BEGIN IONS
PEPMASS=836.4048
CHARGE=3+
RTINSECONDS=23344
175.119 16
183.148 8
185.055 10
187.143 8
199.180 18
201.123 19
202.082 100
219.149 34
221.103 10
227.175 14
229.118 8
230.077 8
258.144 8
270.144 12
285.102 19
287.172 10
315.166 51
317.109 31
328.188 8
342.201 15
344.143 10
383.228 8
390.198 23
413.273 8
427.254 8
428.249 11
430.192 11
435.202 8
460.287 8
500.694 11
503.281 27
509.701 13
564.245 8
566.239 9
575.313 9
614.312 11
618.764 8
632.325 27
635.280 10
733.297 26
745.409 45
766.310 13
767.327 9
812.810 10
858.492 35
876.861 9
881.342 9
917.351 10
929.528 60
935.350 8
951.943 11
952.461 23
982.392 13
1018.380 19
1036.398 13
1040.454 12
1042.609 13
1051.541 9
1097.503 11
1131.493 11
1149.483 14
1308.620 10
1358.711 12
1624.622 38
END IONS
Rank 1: M[Oxidation]HPSYDTSTLSNDIAIIELNEK
Confidence in the match: secure
Formula: C107H171N27O40S
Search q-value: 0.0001
From protein: CUB domain-containing protein (TRIADDRAFT_55983, B3RTN0)
Protein positions: 251-272
Peak assignments:
* 390.198 = y(3) +NEK
* 503.281 = y(4) +L
* 632.325 = y(5) +E
* 745.409 = y(6) +I
* 858.492 = y(7) +I
* 929.528 = y(8) +A
* 1042.609 = y(9) +I
* 1358.711 = y(12) +SND
* 285.102 = b(2) +M[Oxidation]H
* 935.350 = b(8)
* 1036.398 = b(9) +T
* 1149.483 = b(10) +L
* 618.764 = b(11)++ +S
* 733.297 = b(13)++ +ND
* 258.144 = y(2)-H2O
* 614.312 = y(5)-H2O
* 221.103 = b(2)-CH4SO
* 917.351 = b(8)-H2O
* 1018.380 = b(9)-H2O
* 509.701 = b(9)-H2O++
* 566.239 = b(10)-H2O++
* 317.109 = int(SND)
* 427.254 = int(AIIE)
* 430.192 = int(LSND)
Likely also present: SNIILDVKPWDDETDMAEMER, 3+, precursor 836.39. Ions: y(1) 175.119, b(2) 202.082, b(3) 315.166, b(4) 428.249, y(3) 435.202, y(4) 564.245, y(5) 635.280, y(7) 881.342, y(8) 982.392, y(13) 1624.622

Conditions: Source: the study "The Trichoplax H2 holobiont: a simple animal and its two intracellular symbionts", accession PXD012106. Sampled organism(s): Trichoplax sp. H2. Recorded for this sample: material: whole animals. The peptides come from proteins digested with trypsin. Setup: Q Exactive, HCD.